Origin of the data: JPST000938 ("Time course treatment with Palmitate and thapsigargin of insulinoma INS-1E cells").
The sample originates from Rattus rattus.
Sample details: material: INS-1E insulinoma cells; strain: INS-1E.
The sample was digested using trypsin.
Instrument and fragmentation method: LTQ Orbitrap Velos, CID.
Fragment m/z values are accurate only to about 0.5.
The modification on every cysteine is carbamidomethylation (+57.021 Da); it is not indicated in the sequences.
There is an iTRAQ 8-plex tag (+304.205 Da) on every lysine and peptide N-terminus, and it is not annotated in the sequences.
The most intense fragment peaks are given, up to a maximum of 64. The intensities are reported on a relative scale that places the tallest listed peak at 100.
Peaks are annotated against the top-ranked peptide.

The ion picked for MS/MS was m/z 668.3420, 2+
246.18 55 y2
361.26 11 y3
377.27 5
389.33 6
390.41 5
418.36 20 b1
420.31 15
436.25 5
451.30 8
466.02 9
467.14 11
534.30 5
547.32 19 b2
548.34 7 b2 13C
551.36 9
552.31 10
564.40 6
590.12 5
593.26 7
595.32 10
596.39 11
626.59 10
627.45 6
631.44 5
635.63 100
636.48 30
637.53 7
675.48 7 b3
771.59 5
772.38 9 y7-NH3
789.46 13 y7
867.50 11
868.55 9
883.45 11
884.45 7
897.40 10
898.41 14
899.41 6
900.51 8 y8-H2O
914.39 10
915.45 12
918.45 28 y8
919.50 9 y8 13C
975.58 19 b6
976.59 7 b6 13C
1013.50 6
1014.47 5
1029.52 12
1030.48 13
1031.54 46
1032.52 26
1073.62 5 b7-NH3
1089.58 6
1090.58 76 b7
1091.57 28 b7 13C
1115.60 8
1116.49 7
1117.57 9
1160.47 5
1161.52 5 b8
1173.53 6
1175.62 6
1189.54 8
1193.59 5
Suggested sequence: LEQANDDAR
Match confidence: 99%
Modified residues: only the fixed ones; Formula: C47[13C]7H90N17[15N]O21; Explained intensity: 37%; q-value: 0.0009; Observed mass: 1334.669 Da; Residues whose order the peaks leave open: A4-D6